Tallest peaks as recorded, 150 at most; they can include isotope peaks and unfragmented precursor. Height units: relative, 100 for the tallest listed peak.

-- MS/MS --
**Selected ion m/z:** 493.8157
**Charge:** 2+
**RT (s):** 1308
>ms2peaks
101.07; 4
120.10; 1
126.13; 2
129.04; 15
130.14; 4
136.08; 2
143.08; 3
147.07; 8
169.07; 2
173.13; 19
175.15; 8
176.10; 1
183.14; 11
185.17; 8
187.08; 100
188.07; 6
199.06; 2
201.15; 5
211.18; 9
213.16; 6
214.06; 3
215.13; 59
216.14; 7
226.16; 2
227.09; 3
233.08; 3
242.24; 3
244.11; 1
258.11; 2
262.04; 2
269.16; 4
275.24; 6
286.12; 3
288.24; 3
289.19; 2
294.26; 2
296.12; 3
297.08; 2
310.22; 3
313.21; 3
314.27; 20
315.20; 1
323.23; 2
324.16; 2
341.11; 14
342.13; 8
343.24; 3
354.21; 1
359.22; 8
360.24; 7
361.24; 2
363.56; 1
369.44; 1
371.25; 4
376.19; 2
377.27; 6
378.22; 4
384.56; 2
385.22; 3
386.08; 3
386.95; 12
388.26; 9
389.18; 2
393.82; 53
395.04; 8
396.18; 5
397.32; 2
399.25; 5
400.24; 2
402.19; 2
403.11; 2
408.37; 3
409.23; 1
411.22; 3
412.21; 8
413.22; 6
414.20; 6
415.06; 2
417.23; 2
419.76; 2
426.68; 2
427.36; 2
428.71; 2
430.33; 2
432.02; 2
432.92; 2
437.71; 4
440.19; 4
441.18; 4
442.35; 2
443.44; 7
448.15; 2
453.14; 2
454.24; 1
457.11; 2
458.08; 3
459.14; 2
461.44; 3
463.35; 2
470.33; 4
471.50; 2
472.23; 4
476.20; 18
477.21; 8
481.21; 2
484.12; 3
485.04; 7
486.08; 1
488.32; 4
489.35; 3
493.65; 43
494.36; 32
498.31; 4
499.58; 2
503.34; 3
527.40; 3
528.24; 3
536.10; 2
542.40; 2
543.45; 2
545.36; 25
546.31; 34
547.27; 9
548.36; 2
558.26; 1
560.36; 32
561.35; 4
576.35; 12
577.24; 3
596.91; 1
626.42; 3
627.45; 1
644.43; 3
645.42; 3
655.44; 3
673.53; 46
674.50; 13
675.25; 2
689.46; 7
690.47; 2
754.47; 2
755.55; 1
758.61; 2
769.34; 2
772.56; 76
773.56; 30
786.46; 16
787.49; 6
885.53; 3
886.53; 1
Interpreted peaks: y1 +K 147.07 | y2 +K 275.24 | y3 +L 388.26 | y4 +D 503.34 | y5 +G 560.36 | y6 +L 673.53 | y7 +V 772.56 | y7++ 386.95 | y8 +L 885.53 | b2 +TL 215.13 | b3 +V 314.27 | y1-H2O 129.04 | y6-H2O 655.44 | a2 187.08 | y3 M+1 389.18 | y5 M+1 561.35 | y6 M+1 674.50 | y7 M+1 773.56 | y8 M+1 886.53
Candidate peptides:
- TLVLGDLKK (confidence 0.99)
Modifications: none
Mass error: -0.3 ppm
Share of listed intensity explained: 40%
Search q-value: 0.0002
Protein: Radical SAM domain protein (Ccel_2353, B8I5F1)
Species: Ruminiclostridium cellulolyticum
Precursor neutral mass: 985.617 Da
Residues the ladder does not order: none

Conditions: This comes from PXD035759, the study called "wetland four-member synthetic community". Experimental condition: organism: Ruminiclostridium cellulolyticum + Desulfovibrio vulgaris + Methanospirillum hungatei + Methanosaeta concilii; strain: H10 + Hildenborough + JF-1 + GP6; material: cells (quad-culture cell pellet); medium: modified VM medium with 10 g/L cellulose. Peptides were produced with trypsin as the protease. Instrument: LTQ Orbitrap Elite; fragmentation: HCD. MS2 resolution: low (0.5 m/z tolerance).